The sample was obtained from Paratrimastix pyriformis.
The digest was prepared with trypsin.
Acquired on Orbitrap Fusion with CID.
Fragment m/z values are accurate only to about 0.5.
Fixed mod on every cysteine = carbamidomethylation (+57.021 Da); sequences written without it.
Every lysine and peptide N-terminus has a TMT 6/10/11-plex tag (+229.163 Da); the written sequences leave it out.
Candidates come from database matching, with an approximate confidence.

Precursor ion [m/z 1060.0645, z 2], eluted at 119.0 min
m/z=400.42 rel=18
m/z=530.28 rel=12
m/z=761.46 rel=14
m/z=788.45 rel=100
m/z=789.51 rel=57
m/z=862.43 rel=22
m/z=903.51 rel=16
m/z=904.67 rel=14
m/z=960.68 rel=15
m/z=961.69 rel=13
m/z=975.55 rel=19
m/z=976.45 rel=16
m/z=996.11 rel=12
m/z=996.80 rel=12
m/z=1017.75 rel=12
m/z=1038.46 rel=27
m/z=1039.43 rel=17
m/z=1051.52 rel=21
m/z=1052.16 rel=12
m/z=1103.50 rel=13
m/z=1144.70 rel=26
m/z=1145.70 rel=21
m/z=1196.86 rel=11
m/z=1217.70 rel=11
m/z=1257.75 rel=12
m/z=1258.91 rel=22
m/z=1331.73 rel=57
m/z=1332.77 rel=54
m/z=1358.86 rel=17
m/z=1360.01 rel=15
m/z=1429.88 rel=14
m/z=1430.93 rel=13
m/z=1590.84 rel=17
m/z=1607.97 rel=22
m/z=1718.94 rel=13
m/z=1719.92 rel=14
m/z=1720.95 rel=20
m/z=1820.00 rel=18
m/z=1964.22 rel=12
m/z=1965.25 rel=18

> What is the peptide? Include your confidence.
ATQCATIQLDFQLPQR (99%)

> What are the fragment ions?
* 400.42 = y3
* 788.45 = y6
* 903.51 = y7
* 1144.70 = y9
* 1257.75 = y10
* 1358.86 = y11
* 1429.88 = y12
* 530.28 = b3
* 761.46 = b5
* 862.43 = b6
* 975.55 = b7
* 1103.50 = b8
* 1331.73 = b10
* 789.51 = y6 iso1
* 1145.70 = y9 iso1
* 1332.77 = b10 iso1
* 1360.01 = y11 iso1
* 1430.93 = y12 iso1

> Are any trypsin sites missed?
Missed cleavages: none.

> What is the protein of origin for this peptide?
threonine--tRNA ligase (PAPYR_30, A0ABQ8UUP6), residues 482 to 497.